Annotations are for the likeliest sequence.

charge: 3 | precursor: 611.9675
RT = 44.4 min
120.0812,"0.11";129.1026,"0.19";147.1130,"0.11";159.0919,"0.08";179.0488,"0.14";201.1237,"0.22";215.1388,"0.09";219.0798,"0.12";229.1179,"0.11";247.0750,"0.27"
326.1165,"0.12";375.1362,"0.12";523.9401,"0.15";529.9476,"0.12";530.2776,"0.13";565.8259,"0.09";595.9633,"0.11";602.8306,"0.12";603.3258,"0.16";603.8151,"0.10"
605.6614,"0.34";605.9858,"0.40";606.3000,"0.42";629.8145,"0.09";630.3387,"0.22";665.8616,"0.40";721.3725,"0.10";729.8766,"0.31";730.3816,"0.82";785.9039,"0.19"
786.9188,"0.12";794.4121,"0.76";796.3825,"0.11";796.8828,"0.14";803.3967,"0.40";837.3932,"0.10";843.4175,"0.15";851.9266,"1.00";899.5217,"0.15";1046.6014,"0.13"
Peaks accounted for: 147.1130 = y1 +K, 565.8259 = y9++, 630.3387 = y10++ +E, 665.8616 = y11++ +A, 730.3816 = y12++ +E, 794.4121 = y13++ +Q, 529.9476 = y13+++, 851.9266 = y14++ +D, 247.0750 = b2 +MD, 375.1362 = b3 +Q, 129.1026 = y1-H2O, 721.3725 = y12-H2O++, 785.9039 = y13-NH3++, 843.4175 = y14-NH3++, 219.0798 = a2, 530.2776 = y13+++ 13C
Assignment: MDQEAEEIARC(cam)LLQK
Posterior probability: 99%
Other possibilities: -
Modified residues: carbamidomethylation on C11; Monoisotopic mass: 1832.8761 Da; Error: +2.5 ppm; Intensity explained: 53%; Backbone bonds with an ion: 7 of 14; Order not shown by the fragments: E7-Q14

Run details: Recorded for this sample: run type: standard. The experiment used HCD for fragmentation. The peptides are synthetic standards.